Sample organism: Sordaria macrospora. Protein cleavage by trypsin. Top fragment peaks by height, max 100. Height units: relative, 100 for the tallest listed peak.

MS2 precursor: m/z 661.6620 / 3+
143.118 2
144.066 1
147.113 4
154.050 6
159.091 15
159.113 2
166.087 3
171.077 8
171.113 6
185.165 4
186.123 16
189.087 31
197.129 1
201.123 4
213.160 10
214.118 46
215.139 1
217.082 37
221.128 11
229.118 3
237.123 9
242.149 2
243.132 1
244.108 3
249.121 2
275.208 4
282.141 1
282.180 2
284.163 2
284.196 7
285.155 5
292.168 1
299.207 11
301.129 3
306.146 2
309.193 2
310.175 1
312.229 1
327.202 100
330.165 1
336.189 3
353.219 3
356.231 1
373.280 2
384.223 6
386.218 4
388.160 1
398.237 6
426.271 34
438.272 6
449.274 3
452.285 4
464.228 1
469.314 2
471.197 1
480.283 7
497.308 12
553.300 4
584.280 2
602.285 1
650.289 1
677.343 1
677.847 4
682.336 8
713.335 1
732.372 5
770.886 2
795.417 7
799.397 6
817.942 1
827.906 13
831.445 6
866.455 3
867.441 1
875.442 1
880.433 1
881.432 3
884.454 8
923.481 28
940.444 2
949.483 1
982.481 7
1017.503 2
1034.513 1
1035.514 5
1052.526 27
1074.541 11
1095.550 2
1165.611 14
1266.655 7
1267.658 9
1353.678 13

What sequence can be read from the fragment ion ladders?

Precursor m/z = 661.6620, charge = 3+, neutral mass = 1981.964 Da.

Stepping through the y ions from the C-terminus, beginning from water plus a proton (19.018):
y1 147.113: +128.095 = K
y2 275.208: +128.095 = K
y3 438.272: +163.064 = Y
y4 553.300: +115.028 = D
y5 682.336: +129.036 = E
y6 795.417: +113.081 = L/I
y7 866.455: +71.038 = A
y8 923.481: +57.026 = G
y9 1052.526: +129.045 = E
y10 1165.611: +113.085 = L/I
y11 1266.655: +101.044 = T
y12 1353.678: +87.023 = S
Subtracting the last y ion from MH+: 629.29 = a gap, left open

The b series is read from the N-terminus and starts from a proton (1.007):
b2 217.082: +216.075 = a gap that could be D + T, or E + S
b3 330.165: +113.083 = L/I

From b 330.165, y 1353.678 and the neutral mass: 300.14 = a gap that could be H + Y, or N + W

Partial sequence: {216.075}L{300.14}STLEGALEDYKK. Leu and Ile weigh the same, so both are written L.

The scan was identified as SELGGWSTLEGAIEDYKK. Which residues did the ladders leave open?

SE accounts for the 216.075 gap (calc. 216.075).
GGW accounts for the 300.14 gap (calc. 300.122).
Peptide mass: 1981.963 Da (calculated).

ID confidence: very strong
Peak identities: 147.113 y1+; 159.091 W immonium; 189.087 a2+; 217.082 b2+; 242.149 int. GAI; 275.208 y2+; 301.129 int. GGW; 330.165 b3+; 388.160 int. GGWS; 438.272 y3+; 553.300 y4+; 677.343 y12++; 682.336 y5+; 795.417 y6+; 866.455 y7+; 875.442 y16-NH3++; 923.481 y8+; 1034.513 y9-H2O+; 1035.514 y9-NH3+; 1052.526 y9+; 1165.611 y10+; 1266.655 y11+; 1267.658 y11+ iso1; 1353.678 y12+